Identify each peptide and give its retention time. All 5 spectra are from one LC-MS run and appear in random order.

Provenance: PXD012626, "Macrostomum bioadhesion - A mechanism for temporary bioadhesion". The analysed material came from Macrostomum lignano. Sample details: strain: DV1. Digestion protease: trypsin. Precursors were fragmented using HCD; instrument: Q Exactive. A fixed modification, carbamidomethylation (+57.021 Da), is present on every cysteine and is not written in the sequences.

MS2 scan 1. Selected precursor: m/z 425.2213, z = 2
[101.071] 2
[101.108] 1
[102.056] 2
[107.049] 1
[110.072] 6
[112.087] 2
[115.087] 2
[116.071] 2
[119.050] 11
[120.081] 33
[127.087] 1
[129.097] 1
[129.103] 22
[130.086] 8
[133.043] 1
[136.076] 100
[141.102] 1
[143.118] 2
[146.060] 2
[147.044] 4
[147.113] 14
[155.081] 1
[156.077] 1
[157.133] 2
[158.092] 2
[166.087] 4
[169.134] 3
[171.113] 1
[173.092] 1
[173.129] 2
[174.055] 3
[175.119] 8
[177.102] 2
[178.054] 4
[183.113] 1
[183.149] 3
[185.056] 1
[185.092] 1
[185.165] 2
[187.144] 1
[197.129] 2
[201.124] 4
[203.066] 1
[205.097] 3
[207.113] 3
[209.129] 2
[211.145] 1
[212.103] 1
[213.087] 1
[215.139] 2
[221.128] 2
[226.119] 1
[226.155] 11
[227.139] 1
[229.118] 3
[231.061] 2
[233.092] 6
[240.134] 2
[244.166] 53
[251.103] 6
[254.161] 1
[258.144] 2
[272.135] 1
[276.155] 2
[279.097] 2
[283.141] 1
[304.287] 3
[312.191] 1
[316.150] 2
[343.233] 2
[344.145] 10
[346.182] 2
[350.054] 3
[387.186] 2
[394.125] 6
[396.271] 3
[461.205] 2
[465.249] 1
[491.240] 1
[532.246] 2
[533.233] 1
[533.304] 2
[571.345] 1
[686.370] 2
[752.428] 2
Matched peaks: immonium K (101.108) | y1-H2O (129.103) | y1-NH3 (130.086) | immonium Y (136.076) | y1 (147.113) | internal VP-CO (169.134) | internal VP (197.129) | internal DL-CO (201.124) | internal DD-CO (203.066) | y2-H2O (226.155) | y2-NH3 (227.139) | internal DL (229.118) | internal DD (231.061) | y2 (244.166) | a2 (251.103) | b2 (279.097) | y3 (343.233) | internal DDL (344.145) | b3 (394.125) | y5 (571.345) | y6 (686.370)
Putative IDs:
- YDDLVPK | firm
Retention time: 26.5 min

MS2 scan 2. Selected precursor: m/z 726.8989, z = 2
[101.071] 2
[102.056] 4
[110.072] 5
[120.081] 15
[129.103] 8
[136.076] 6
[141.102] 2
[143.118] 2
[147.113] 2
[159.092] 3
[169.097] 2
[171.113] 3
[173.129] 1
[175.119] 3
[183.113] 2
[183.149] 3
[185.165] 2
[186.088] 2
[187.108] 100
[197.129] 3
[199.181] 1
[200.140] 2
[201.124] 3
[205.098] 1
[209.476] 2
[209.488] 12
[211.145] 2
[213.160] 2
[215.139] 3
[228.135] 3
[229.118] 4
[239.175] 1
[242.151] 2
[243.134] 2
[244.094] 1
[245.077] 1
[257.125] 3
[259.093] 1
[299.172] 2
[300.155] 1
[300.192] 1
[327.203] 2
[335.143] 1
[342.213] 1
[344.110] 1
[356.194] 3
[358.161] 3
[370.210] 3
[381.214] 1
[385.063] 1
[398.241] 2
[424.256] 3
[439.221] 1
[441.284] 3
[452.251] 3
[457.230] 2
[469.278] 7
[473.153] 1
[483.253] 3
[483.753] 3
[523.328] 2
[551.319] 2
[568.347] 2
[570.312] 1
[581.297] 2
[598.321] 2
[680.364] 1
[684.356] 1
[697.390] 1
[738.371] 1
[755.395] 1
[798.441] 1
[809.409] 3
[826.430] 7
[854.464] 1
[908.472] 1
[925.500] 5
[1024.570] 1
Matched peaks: immonium E (102.056) | a2 (143.118) | y2-H2O (169.097) | b2 (171.113) | internal IP-CO (183.149) | internal IV-CO (185.165) | internal AN (186.088) | y2 (187.108) | internal NI-CO (200.140) | internal VE-CO (201.124) | internal IP (211.145) | internal IV (213.160) | internal EI-CO (215.139) | internal NI (228.135) | internal VE (229.118) | b3 (242.151) | internal EI (243.134) | internal AAN (257.125) | internal EE (259.093) | internal ANI (299.172) | y3 (300.192) | internal NIV (327.203) | b4 (356.194) | internal VEE (358.161) | internal AANI (370.210) | internal ANIV (398.241) | a5 (441.284) | b5-NH3 (452.251) | internal VEEV (457.230) | b5 (469.278) | b6-NH3 (551.319) | b6 (568.347) | b7-NH3 (680.364) | b7 (697.390) | a8 (798.441) | b8-NH3 (809.409) | b8 (826.430) | b9-NH3 (908.472) | b9 (925.500) | b10 (1024.570)
Putative IDs:
- VAANIVEEVVEIPA | firm
Retention time: 57.6 min

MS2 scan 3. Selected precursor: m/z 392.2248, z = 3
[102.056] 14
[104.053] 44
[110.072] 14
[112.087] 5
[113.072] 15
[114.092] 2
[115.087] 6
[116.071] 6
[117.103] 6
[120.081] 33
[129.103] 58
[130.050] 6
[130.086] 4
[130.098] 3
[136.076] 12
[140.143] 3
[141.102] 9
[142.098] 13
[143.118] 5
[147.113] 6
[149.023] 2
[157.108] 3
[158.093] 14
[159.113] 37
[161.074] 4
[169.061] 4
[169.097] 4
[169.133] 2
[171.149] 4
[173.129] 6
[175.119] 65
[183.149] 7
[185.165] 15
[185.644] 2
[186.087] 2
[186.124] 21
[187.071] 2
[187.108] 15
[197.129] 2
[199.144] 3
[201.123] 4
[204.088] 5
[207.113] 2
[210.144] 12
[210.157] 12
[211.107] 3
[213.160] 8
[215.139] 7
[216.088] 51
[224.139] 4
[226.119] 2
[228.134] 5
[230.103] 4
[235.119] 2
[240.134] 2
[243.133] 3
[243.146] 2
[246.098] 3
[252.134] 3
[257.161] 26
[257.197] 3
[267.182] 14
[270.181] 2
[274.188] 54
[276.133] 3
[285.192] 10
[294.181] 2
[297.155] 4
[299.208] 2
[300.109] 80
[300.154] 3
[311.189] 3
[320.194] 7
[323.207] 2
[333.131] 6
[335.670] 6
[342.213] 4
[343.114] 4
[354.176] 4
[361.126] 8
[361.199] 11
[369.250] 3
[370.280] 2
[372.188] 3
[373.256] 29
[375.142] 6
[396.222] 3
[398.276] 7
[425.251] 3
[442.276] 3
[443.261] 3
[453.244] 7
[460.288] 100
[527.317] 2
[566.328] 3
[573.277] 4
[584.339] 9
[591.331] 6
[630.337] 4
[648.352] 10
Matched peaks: immonium E (102.056) | immonium M (104.053) | immonium R-NH3 (112.087) | y1-H2O (157.108) | y1-NH3 (158.093) | b2-NH3 (169.097) | y1 (175.119) | b2 (186.124) | y2-NH3 (257.161) | a3 (257.197) | b3-H2O (267.182) | y2 (274.188) | b3 (285.192) | internal LEG (300.154) | a4 (370.280) | y3 (373.256) | b4 (398.276) | y4-H2O (442.276) | y4-NH3 (443.261) | y4 (460.288) | b5 (527.317) | b6-H2O (566.328) | b6 (584.339) | y5 (591.331) | y6-H2O (630.337) | y6 (648.352)
Putative IDs:
- GKVLEGMSVVR | firm
Retention time: 28.0 min

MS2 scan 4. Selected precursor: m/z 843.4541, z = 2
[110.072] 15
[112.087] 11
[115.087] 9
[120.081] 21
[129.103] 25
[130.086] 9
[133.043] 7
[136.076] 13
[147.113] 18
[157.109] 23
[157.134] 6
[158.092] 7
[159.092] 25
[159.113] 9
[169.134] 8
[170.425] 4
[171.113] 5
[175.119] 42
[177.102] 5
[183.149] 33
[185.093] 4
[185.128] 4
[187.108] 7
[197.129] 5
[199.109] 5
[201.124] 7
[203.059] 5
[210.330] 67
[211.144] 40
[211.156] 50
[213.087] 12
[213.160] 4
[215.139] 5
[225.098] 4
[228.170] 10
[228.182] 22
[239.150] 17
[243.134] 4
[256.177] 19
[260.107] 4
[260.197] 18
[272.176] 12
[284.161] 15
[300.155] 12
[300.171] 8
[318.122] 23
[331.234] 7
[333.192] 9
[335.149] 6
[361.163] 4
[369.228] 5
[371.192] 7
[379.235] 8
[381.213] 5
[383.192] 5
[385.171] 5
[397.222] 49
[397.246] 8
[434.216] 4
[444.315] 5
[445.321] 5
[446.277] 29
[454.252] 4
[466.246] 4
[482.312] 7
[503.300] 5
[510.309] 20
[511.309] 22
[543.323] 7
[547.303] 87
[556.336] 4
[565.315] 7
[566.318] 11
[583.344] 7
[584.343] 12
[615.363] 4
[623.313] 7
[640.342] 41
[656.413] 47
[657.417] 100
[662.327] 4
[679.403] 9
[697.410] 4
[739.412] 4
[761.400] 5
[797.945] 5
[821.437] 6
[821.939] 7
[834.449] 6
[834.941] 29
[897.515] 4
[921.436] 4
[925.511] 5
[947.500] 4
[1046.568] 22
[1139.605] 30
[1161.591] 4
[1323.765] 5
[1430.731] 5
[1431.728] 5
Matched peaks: immonium R-NH3 (112.087) | immonium C(cam) (133.043) | y1-H2O (157.109) | y1-NH3 (158.092) | y1 (175.119) | a2 (228.182) | b2-NH3 (239.150) | b2 (256.177) | y2-NH3 (318.122) | y2 (335.149) | internal PTAD (385.171) | y3 (434.216) | b9-H2O++ (454.252) | y4 (547.303) | b6-NH3 (623.313) | b6 (640.342) | y5 (662.327) | b7 (739.412) | y6 (761.400) | precursor-H2O++ (834.449) | precursor-NH3++ (834.941) | a9 (897.515) | b9 (925.511) | y8 (947.500) | y9 (1046.568) | b11 (1139.605) | y10 (1161.591) | y13 (1430.731) | y13 M+1 (1431.728)
Putative IDs:
- RVPTADVSVVDLVCR | firm
Retention time: 40.4 min

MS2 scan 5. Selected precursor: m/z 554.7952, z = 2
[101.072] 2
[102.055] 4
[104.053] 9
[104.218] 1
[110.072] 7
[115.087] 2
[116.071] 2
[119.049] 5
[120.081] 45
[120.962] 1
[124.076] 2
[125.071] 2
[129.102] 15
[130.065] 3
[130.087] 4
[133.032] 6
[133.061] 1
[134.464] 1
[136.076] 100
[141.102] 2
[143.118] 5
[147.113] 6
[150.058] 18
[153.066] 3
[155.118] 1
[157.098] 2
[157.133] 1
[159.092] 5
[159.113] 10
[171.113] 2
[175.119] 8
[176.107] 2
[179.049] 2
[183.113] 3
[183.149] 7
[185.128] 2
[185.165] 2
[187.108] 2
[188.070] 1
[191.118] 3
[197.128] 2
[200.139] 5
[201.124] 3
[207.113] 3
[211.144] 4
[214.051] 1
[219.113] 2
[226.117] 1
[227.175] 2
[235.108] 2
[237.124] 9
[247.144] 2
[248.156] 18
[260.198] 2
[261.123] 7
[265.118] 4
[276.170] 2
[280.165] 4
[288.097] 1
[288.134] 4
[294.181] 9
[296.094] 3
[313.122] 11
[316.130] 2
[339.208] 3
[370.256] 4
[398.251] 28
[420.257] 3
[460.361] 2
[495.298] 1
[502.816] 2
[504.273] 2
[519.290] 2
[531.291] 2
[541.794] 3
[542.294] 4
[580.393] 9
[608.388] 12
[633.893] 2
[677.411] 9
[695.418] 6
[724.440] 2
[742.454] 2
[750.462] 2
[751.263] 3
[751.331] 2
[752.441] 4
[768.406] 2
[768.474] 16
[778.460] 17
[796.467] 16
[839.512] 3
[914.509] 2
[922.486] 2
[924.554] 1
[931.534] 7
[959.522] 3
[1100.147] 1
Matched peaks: immonium M (104.053) | immonium Y (136.076) | y1 (150.058) | internal AL-CO (157.133) | internal LS-H2O (183.113) | internal LP-CO (183.149) | internal AL (185.128) | internal LS (201.124) | internal LP (211.144) | internal TY-CO (237.124) | b5++ (248.156) | internal TY (265.118) | y2 (313.122) | b7-H2O++ (339.208) | a4 (370.256) | b4 (398.251) | a6 (580.393) | b6 (608.388) | b7-H2O (677.411) | b7 (695.418) | a8 (768.474) | b8-H2O (778.460) | b8 (796.467) | a9 (931.534) | b9 (959.522)
Putative IDs:
- RGALPLSTYM | firm
Retention time: 42.0 min